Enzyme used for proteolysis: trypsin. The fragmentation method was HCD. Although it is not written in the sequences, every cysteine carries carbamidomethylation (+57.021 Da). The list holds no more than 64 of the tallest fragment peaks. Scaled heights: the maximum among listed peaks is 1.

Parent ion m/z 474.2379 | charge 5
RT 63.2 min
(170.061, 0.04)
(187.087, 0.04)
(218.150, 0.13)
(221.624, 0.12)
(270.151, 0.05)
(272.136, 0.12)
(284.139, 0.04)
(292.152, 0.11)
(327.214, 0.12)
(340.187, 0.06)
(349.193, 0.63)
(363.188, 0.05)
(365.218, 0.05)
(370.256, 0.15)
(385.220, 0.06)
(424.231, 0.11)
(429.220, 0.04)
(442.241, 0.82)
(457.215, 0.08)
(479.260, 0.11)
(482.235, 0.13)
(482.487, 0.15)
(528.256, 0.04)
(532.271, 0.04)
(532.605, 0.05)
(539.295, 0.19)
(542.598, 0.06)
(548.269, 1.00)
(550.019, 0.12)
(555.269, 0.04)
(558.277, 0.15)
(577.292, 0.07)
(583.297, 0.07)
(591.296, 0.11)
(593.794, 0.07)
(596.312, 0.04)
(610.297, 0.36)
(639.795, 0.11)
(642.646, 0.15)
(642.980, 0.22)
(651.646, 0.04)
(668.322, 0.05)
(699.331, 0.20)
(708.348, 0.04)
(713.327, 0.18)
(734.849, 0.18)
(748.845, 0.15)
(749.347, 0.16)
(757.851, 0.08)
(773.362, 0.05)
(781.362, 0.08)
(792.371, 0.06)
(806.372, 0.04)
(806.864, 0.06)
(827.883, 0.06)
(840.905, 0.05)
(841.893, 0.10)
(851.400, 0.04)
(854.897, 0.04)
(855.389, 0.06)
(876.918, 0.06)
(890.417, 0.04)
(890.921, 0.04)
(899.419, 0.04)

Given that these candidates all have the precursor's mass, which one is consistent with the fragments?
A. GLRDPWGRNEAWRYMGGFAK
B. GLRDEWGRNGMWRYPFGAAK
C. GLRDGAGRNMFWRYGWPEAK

A
b and y ions matched in the spectrum: 18 for A, 6 for B and 7 for C.

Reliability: 99%
Peak annotations: 548.269: y14+++ | 442.241: b4+ | 610.297: y6+ | 642.980: y16+++ isotope | 539.295: b5+ | 642.646: y16+++ | 558.277: y9++ | 218.150: y2+ | 272.136: internal RD | 221.624: b4++ | 327.214: b3+ | 591.296: b10++ | 479.260: y5+ | 424.231: b4-H2O+ | 457.215: internal GRNE | 577.292: internal AWRY | 593.794: y10++ | 385.220: internal LRD | 532.605: b13+++ isotope | 363.188: b6++ | 270.151: b5++ | 773.362: y7+ | 668.322: b17+++ | 365.218: y3+ | 555.269: internal RDPW | 532.271: b13+++ | 284.139: internal PW | 708.348: b6-NH3+